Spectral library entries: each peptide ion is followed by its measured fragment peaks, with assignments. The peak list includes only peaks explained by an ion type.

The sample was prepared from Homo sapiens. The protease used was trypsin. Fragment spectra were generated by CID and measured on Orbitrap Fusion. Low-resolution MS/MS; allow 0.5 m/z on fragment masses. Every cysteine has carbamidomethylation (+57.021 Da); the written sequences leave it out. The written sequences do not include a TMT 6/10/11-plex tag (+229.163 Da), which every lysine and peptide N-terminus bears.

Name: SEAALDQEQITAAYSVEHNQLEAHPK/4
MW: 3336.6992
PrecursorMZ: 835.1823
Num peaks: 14
473.41 845 y2
517.44 221 b3
588.34 207 b4
701.45 338 b5
713.15 308 y17^3
766.07 311 y11^2
809.59 525 y12^2
816.68 999 b6
817.57 636 b6 M+1
890.96 275 y13^2
962.32 494 y15^2
1012.78 723 y16^2
1051.74 143 y7
1073.36 387 b8
Confidence: almost certain, 99%